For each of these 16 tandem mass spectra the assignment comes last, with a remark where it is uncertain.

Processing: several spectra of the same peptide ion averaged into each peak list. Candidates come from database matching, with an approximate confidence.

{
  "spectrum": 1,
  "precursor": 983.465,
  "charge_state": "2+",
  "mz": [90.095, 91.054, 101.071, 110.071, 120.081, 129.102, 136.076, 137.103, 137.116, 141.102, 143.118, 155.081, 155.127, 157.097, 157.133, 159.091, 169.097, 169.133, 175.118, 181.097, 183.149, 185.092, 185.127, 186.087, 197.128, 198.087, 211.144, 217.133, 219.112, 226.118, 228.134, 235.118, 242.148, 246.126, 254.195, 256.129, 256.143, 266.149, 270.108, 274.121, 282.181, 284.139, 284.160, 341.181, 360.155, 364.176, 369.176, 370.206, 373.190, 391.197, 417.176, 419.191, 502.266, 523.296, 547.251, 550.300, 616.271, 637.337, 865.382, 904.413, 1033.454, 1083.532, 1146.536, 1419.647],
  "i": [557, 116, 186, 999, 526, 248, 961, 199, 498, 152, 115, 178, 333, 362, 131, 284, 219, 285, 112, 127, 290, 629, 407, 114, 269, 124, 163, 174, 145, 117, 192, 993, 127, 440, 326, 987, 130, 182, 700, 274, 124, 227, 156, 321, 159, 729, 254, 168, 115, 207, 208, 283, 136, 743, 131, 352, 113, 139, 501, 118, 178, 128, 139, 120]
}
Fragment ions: 155.127 y1, 254.195 y2, 523.296 y5, 637.337 y6, 1083.532 y9, 235.118 b2, 137.116 y1-H2O, 364.176 b3-H2O, 865.382 b8-H2O, 270.108 internal-PGD, 360.155 internal-PFD, 369.176 internal-PGDV, 417.176 internal-PFDG, 110.071 imm(H), 120.081 imm(F), 136.076 imm(Y), 159.091 imm(W)
Hits:
* HPFDGITDPWYNPGDVK[Label:13C(6)15N(2)]: good

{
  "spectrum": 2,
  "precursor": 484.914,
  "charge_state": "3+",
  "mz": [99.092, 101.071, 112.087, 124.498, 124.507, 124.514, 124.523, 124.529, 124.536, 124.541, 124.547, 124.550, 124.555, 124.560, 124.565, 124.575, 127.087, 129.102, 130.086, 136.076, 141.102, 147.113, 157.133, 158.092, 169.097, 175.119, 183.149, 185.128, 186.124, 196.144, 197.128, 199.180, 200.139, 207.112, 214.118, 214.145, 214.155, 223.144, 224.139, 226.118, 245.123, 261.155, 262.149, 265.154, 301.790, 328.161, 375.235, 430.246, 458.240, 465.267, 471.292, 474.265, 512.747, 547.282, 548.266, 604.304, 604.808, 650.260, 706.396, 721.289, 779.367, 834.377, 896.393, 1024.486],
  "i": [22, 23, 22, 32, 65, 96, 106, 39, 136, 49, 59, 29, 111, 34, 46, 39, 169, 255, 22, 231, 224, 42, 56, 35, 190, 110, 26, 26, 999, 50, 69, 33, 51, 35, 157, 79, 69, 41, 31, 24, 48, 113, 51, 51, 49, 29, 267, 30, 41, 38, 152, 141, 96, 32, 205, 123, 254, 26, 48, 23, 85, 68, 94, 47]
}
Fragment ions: 175.119 y1, 262.149 y2, 375.235 y3, 547.282 y5, 604.304 y6, 214.118 b2, 158.092 y1-NH3, 245.123 y2-NH3, 186.124 a2, 112.087 imm(R-NH3), 136.076 imm(Y)
Hits:
* NVLAKC[Carbamidomethyl]YGGDISR: firm

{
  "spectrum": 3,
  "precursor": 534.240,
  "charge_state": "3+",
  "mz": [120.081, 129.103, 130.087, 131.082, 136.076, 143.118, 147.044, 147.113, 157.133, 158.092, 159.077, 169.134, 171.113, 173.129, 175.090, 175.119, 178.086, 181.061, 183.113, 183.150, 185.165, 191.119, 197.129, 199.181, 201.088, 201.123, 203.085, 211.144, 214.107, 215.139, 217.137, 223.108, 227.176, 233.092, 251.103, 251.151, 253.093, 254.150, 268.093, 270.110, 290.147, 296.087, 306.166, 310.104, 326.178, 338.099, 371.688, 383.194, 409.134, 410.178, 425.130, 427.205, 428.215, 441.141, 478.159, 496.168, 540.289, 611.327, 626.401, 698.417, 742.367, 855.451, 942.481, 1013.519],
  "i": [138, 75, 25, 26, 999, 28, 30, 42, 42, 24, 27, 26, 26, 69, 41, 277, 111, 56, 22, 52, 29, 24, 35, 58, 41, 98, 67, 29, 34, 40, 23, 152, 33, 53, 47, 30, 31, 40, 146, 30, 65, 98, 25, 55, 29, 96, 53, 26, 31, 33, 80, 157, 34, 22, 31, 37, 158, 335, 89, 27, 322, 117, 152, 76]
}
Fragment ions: 175.119 y1, 290.147 y2, 427.205 y3, 214.107 y3++, 540.289 y4, 611.327 y5, 306.166 y5++, 742.367 y6, 371.688 y6++, 855.451 y7, 942.481 y8, 1013.519 y9, 251.103 b2, 158.092 y1-NH3, 410.178 y3-NH3, 233.092 b2-H2O, 441.141 b3-H2O, 223.108 a2, 131.082 internal-AS-CO, 159.077 internal-AS, 173.129 internal-SL-CO, 175.090 internal-MA-CO, 183.113 internal-SL-H2O, 201.088 internal-EA, 201.123 internal-SL, 203.085 internal-MA, 251.151 internal-LH, 253.093 internal-HD, 268.093 internal-SY[Nitro]-CO, 296.087 internal-SY[Nitro], 310.104 internal-Y[Nitro]E-CO, 338.099 internal-Y[Nitro]E, 409.134 internal-Y[Nitro]EA, 425.130 internal-SY[Nitro]E, 496.168 internal-SY[Nitro]EA, 136.076 imm(Y), 428.215 y3 isotope
Hits:
* YSY[Nitro]EASLMALHDR: good
* Y[Nitro]SYEASLMALHDR: speculative
Positional isomers that this scan does not fully resolve.

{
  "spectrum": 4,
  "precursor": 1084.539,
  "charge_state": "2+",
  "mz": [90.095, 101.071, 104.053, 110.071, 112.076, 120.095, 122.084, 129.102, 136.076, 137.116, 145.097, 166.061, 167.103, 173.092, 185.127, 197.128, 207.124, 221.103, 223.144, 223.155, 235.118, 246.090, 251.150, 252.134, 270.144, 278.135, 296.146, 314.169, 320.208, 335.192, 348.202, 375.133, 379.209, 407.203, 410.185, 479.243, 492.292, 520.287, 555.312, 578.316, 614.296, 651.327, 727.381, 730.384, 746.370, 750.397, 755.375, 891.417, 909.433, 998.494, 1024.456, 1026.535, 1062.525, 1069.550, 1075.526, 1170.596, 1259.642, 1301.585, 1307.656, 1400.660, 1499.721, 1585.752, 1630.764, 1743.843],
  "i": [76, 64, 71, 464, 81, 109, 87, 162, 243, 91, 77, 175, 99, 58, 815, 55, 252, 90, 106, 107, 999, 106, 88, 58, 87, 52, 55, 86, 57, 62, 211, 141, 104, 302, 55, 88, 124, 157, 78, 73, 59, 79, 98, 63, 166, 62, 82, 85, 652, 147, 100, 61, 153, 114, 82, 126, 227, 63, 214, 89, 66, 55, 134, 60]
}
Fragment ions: 185.127 y1, 314.169 y2, 746.370 y6, 909.433 y7, 1024.456 y8, 998.494 y16++, 173.092 b2, 270.144 b3, 407.203 b4, 520.287 b5, 651.327 b6, 750.397 b7, 1259.642 b11, 891.417 y7-H2O, 1400.660 y11-H2O, 1630.764 y13-H2O, 252.134 b3-H2O, 145.097 a2, 379.209 a4, 492.292 a5, 1075.526 precursor-H2O++, 207.124 internal-PH-CO, 223.155 internal-HI-CO, 235.118 internal-PH, 251.150 internal-HI, 348.202 internal-PHI, 479.243 internal-PHIM, 578.316 internal-PHIMV, 104.053 imm(M), 110.071 imm(H), 136.076 imm(Y)
Hits:
* TAPHIMVVER[Label:13C(6)15N(4)]DYPATYER[Label:13C(6)15N(4)]: firm

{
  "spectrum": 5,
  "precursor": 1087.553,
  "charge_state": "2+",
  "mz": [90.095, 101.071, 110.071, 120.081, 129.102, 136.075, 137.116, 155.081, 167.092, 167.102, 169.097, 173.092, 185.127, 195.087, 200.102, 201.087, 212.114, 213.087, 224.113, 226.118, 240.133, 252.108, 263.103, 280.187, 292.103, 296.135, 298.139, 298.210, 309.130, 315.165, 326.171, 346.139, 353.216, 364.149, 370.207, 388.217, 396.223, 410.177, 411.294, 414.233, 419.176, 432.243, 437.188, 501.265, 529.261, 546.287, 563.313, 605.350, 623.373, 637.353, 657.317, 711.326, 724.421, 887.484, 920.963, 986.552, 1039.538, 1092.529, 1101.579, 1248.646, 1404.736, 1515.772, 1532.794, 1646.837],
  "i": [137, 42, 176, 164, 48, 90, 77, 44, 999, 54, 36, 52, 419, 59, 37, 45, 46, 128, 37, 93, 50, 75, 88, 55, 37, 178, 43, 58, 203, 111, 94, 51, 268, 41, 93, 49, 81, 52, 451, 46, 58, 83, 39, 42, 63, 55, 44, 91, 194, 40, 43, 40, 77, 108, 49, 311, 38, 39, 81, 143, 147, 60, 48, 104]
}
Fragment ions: 101.071 imm(Q), 110.071 imm(H), 120.081 imm(F), 136.075 imm(Y)
Hits:
* K[Carbamidomethyl]TH[Carbamidomethyl]NQGVFDVYTPDILR[Carbamidomethyl]: speculative
* KTH[Carbamidomethyl]NQGVFDVYTPD[Carbamidomethyl]ILR[Carbamidomethyl]: speculative
* KTH[Carbamidomethyl]NQGVFD[Carbamidomethyl]VYTPDILR[Carbamidomethyl]: speculative
Positional isomers that this scan does not fully resolve.

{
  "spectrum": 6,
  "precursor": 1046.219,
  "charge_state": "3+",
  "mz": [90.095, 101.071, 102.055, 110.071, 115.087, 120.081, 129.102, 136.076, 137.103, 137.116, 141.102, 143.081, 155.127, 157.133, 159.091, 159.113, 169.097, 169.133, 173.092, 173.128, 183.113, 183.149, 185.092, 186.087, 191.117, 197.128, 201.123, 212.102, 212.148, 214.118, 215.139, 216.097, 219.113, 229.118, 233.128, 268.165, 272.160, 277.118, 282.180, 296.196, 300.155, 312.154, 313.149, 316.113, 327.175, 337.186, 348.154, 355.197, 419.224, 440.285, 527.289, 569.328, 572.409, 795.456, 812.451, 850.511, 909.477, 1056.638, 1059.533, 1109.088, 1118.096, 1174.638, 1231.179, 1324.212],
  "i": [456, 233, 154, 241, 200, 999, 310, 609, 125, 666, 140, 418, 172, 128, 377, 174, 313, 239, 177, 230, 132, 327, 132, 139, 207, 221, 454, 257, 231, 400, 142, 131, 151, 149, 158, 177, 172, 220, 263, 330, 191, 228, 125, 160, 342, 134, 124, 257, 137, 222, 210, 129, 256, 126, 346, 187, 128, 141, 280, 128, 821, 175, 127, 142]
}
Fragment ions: 440.285 y4, 569.328 y5, 1059.533 y9, 812.451 y14++, 1118.096 y20++, 1174.638 y21++, 1231.179 y22++, 1324.212 y24++, 143.081 b2, 214.118 b3, 1109.088 y20-H2O++, 115.087 a2, 282.180 internal-IPA, 300.155 internal-GEL, 316.113 internal-EGE, 348.154 internal-AFE, 101.071 imm(Q), 102.055 imm(E), 120.081 imm(F), 136.076 imm(Y)
Hits:
* AAAFEGELIPASQIDR[Label:13C(6)15N(4)]LATLPTYEEAIAR[Label:13C(6)15N(4)]: good

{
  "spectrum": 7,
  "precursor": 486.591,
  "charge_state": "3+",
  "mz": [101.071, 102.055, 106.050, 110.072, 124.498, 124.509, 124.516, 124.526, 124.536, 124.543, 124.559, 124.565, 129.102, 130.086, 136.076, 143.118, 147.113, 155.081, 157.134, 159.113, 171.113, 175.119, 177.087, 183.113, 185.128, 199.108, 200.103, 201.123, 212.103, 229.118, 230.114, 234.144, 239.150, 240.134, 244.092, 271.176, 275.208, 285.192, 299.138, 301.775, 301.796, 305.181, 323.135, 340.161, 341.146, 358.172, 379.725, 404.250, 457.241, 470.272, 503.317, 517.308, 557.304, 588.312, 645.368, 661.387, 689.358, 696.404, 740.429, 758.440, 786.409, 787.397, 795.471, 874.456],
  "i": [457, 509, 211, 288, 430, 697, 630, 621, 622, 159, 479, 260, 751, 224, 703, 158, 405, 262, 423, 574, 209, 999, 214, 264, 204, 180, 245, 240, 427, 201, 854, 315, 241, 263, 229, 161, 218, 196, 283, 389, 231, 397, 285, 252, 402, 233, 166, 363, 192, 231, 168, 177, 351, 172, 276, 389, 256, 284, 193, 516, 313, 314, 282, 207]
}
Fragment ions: 147.113 y1, 234.144 y2, 305.181 y3, 404.250 y4, 503.317 y5, 661.387 y7, 758.440 y8, 379.725 y8++, 230.114 b2, 358.172 b3, 457.241 b4, 129.102 y1-H2O, 130.086 y1-NH3, 740.429 y8-H2O, 212.103 b2-H2O, 340.161 b3-H2O, 341.146 b3-NH3, 101.071 a1, 102.055 imm(E)
Hits:
* QTQVNEPGTVVASK: firm

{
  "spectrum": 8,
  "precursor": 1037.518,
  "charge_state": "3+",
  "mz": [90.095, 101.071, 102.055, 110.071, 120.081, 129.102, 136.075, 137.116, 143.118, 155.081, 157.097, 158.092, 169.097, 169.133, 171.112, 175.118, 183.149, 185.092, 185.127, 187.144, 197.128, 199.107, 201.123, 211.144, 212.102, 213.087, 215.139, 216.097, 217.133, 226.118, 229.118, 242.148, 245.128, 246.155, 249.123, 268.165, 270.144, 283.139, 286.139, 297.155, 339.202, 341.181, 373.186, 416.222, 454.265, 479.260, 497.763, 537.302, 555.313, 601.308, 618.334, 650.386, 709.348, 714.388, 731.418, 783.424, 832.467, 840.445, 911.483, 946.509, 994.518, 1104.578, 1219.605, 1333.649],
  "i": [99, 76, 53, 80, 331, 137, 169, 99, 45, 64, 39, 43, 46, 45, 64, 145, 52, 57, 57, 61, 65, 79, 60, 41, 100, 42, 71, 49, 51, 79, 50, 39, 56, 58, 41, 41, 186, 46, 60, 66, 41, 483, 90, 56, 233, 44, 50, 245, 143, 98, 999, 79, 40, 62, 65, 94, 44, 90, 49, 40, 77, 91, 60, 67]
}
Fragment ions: 175.118 y1, 246.155 y2, 618.334 y5, 731.418 y6, 832.467 y7, 946.509 y8, 1104.578 y10, 158.092 y1-NH3, 601.308 y5-NH3, 714.388 y6-NH3, 212.102 b2-H2O, 283.139 b3-H2O, 286.139 internal-LDG, 373.186 internal-PFQ, 101.071 imm(Q), 102.055 imm(E), 120.081 imm(F)
Hits:
* [Propionamide]-TGAALALDGATFSSETTLNNGTNTIPFQAR: tentative

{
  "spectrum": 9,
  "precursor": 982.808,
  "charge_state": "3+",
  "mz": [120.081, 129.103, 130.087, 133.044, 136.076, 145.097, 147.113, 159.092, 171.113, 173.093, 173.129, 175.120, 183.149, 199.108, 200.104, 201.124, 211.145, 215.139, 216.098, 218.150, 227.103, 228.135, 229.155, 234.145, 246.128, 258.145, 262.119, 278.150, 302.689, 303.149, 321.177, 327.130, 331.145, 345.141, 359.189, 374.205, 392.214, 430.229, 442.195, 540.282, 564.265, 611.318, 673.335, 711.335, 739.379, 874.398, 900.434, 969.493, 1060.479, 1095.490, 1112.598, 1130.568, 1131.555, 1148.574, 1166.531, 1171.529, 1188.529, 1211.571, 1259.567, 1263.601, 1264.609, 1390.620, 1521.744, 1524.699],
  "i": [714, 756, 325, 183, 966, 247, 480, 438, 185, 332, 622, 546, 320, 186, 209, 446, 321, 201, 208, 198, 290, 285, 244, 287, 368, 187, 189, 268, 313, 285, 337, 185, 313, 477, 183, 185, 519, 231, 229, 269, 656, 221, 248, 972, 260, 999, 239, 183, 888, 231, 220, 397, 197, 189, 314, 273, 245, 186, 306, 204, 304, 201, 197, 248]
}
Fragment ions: 147.113 y1, 234.145 y2, 321.177 y3, 392.214 y4, 564.265 y6, 711.335 y7, 874.398 y8, 1060.479 y9, 1188.529 y10, 1259.567 y11, 1390.620 y12, 173.093 b2, 345.141 b4, 1148.574 b11, 129.103 y1-H2O, 130.087 y1-NH3, 374.205 y4-H2O, 327.130 b4-H2O, 1130.568 b11-H2O, 1211.571 b22-H2O++, 145.097 a2, 171.113 internal-PT-CO, 173.129 internal-TV-CO, 199.108 internal-PT, 200.104 internal-AQ, 201.124 internal-TV, 215.139 internal-TL, 331.145 internal-MAQ, 540.282 internal-PPTLM, 611.318 internal-PPTLMA, 120.081 imm(F), 136.076 imm(Y), 159.092 imm(W), 1131.555 b11-H2O isotope
Hits:
* ATGDIATVHHL[Dioxidation]PPTLMAQWYFGDASSK: firm

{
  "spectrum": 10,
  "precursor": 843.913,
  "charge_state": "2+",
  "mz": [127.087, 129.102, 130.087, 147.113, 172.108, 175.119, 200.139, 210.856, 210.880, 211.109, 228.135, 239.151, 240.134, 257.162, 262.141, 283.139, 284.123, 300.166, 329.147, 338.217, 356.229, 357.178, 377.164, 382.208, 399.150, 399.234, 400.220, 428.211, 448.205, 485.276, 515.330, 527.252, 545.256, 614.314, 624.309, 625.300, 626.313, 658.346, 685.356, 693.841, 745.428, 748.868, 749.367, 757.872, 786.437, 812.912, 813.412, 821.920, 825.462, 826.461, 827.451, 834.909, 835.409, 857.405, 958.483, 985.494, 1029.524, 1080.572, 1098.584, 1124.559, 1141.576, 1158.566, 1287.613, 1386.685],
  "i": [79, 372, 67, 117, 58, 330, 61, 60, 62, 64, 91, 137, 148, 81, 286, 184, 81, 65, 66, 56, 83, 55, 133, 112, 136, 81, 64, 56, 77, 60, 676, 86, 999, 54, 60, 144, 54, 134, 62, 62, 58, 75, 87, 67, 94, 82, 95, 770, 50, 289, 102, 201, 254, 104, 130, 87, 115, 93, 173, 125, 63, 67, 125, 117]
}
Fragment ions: 147.113 y1, 262.141 y2, 377.164 y3, 448.205 y4, 545.256 y5, 658.346 y6, 786.437 y7, 958.483 y9, 1158.566 y11, 1287.613 y12, 1386.685 y13, 693.841 y13++, 757.872 y14++, 400.220 b3, 129.102 y1-H2O, 130.087 y1-NH3, 527.252 y5-H2O, 748.868 y14-H2O++, 749.367 y14-NH3++, 283.139 b2-H2O, 284.123 b2-NH3, 382.208 b3-H2O, 1124.559 b10-H2O, 834.909 precursor-H2O++, 835.409 precursor-NH3++, 200.139 internal-QV-CO, 228.135 internal-QV, 357.178 internal-QVE, 399.150 internal-PADD
Hits:
* K[Carboxy]QVEEAGDKLPADDK: firm

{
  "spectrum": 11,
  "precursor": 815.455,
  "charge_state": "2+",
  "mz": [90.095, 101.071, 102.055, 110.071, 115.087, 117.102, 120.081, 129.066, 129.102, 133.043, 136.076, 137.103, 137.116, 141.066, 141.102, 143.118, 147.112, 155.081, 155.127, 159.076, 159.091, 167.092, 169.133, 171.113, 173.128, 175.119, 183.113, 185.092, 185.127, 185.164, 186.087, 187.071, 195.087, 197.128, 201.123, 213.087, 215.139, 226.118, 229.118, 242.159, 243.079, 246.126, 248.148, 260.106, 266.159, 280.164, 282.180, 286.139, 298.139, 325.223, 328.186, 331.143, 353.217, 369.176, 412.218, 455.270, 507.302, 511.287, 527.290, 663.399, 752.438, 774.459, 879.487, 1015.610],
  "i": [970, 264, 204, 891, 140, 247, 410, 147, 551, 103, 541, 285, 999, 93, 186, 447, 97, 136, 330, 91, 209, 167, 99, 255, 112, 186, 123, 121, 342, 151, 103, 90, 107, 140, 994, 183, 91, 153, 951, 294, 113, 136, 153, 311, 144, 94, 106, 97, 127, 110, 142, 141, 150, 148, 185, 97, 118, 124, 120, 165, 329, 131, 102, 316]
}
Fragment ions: 155.127 y1, 242.159 y2, 527.290 y5, 663.399 y6, 1015.610 y10, 229.118 b2, 328.186 b3, 137.116 y1-H2O, 201.123 a2, 286.139 internal-EGV, 353.217 internal-PAAL, 102.055 imm(E)
Hits:
* DLVESAPAALK[Label:13C(6)15N(2)]EGVSK[Label:13C(6)15N(2)]: good

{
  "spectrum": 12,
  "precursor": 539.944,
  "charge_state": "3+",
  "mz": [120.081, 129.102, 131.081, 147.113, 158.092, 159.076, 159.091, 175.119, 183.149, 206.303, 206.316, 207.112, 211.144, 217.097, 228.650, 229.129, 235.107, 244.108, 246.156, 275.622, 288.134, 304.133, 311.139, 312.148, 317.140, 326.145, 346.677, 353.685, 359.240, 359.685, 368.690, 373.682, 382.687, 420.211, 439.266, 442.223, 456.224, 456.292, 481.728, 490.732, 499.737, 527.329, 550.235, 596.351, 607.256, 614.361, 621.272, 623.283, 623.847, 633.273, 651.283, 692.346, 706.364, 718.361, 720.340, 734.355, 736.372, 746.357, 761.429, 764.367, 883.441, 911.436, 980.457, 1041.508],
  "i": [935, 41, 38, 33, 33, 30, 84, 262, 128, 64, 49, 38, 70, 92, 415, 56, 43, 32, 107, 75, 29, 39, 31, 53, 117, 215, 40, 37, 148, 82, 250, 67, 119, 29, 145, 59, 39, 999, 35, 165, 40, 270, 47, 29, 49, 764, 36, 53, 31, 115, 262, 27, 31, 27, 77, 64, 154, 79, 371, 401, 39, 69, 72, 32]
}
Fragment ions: 175.119 y1, 246.156 y2, 359.240 y3, 456.292 y4, 228.650 y4++, 527.329 y5, 614.361 y6, 761.429 y7, 623.847 y11++, 158.092 y1-NH3, 229.129 y2-NH3, 439.266 y4-NH3, 596.351 y6-H2O, 131.081 internal-SA-CO, 159.076 internal-SA, 183.149 internal-PI-CO, 207.112 internal-FS-CO, 211.144 internal-PI, 217.097 internal-FS-H2O, 235.107 internal-FS, 120.081 imm(F)
Hits:
* M[Oxidation]SHRDTLFSAPIAR: firm

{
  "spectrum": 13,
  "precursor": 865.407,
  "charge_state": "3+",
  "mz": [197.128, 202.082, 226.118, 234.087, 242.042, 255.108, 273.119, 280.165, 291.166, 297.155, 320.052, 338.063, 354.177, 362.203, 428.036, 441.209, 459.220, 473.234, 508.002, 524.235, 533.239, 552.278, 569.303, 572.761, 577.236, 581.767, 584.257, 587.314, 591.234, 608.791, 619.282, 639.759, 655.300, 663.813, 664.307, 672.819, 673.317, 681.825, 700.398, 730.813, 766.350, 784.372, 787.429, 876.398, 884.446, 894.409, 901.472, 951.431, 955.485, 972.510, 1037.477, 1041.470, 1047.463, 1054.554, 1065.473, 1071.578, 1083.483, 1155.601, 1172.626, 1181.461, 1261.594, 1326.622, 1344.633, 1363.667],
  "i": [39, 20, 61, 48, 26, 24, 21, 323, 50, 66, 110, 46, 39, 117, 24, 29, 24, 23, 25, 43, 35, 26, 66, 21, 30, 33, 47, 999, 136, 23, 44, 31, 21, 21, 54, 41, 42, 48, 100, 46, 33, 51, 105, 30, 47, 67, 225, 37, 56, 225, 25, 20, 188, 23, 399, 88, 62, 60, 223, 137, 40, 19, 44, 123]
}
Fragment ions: 291.166 y3, 362.203 y4, 587.314 y6, 700.398 y7, 787.429 y8, 901.472 y9, 972.510 y10, 1071.578 y11, 1172.626 y12, 473.234 y5-NH3, 569.303 y6-H2O, 884.446 y9-NH3, 955.485 y10-NH3, 1054.554 y11-NH3, 1155.601 y12-NH3, 197.128 internal-PV, 202.082 internal-NS, 226.118 internal-PQ, 255.108 internal-ANS-H2O, 273.119 internal-ANS, 297.155 internal-PQA, 354.177 internal-PQAG, 441.209 internal-PQAGS
Hits:
* M[Oxidation]SQT[Phospho]VHFQGNPVTVANSIPQAGSK: tentative
* M[Oxidation]S[Phospho]QTVHFQGNPVTVANSIPQAGSK: tentative
Positional isomers that this scan does not fully resolve.

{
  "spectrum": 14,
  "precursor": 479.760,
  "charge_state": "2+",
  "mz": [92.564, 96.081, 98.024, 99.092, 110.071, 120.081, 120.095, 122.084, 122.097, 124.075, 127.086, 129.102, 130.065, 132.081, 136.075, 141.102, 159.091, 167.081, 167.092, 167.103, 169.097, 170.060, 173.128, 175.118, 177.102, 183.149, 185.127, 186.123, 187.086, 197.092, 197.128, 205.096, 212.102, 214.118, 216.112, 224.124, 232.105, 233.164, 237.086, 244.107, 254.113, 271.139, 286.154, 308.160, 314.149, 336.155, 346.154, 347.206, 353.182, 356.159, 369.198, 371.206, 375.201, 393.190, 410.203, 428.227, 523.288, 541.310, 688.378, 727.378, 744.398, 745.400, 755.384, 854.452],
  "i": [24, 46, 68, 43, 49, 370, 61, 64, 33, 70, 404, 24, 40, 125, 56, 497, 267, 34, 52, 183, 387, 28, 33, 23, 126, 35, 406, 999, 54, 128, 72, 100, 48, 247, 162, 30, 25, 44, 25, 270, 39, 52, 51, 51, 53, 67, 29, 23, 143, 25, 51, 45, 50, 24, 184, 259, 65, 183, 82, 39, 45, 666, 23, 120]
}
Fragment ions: 185.127 y1, 371.206 y2, 428.227 y3, 541.310 y4, 688.378 y5, 745.400 y6, 214.118 b2, 271.139 b3, 197.092 b2-NH3, 254.113 b3-NH3, 186.123 a2, 177.102 internal-GF-CO, 205.096 internal-GF, 216.112 internal-GW-CO, 244.107 internal-GW, 375.201 internal-GFIG, 120.081 imm(F), 159.091 imm(W)
Hits:
* NVGFIGWR[Label:13C(6)15N(4)]: firm

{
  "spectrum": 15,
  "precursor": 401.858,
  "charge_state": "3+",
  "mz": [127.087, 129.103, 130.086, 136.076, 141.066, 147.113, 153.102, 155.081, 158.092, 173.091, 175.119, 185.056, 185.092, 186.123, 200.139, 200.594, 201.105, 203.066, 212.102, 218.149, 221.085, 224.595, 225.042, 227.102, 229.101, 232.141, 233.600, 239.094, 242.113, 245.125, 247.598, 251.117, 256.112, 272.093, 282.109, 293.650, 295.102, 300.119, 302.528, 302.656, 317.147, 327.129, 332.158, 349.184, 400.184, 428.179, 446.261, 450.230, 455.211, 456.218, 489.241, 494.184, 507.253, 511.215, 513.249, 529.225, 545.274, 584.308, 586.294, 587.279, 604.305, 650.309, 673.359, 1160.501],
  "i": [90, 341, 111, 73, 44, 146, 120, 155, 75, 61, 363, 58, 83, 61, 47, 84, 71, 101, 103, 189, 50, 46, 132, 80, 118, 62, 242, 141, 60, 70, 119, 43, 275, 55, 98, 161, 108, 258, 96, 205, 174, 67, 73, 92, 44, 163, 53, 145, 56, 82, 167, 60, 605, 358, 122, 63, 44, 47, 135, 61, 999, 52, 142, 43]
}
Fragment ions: 175.119 y1, 349.184 y3, 450.230 y4, 507.253 y5, 604.305 y6, 302.656 y6++, 185.092 b2, 300.119 b3, 428.179 b4, 529.225 b5, 158.092 y1-NH3, 245.125 y2-NH3, 332.158 y3-NH3, 489.241 y5-H2O, 586.294 y6-H2O, 587.279 y6-NH3, 293.650 y6-H2O++, 282.109 b3-H2O, 511.215 b5-H2O, 400.184 a4, 127.087 internal-PG-CO, 155.081 internal-PG, 173.091 internal-TA, 185.056 internal-SD-H2O, 203.066 internal-SD
Hits:
* PSDQTAPGTSSR: firm

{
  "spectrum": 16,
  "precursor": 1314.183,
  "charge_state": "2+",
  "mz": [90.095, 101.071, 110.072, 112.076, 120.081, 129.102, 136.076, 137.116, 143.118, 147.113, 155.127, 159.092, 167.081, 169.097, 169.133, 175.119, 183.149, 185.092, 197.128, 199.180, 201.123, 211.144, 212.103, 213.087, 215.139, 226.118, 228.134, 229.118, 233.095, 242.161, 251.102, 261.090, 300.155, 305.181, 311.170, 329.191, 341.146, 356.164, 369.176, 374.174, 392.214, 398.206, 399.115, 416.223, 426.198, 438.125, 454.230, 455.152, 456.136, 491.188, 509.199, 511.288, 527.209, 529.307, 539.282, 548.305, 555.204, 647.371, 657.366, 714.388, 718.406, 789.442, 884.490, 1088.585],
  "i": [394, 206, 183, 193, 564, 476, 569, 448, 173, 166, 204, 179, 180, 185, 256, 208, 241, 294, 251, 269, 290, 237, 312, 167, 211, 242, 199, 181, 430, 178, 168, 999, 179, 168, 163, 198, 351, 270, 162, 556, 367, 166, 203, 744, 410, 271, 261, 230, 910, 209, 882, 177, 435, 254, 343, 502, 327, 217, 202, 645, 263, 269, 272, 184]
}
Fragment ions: 147.113 y1, 305.181 y3, 392.214 y4, 548.305 y5, 647.371 y6, 718.406 y7, 789.442 y8, 261.090 b2, 374.174 b3, 129.102 y1-H2O, 356.164 b3-H2O, 233.095 a2, 300.155 internal-IAD, 341.146 internal-PNE, 454.230 internal-PNEL
Hits:
* EMLIADGIDPNELLNSLAAVK[Formyl]SGTK: fair
* EMLIADGIDPNELLNSLAAVKSGTK[Formyl]: speculative
Positional isomers that this scan does not fully resolve.

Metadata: The biological material was derived from Escherichia coli. Fragmentation = HCD.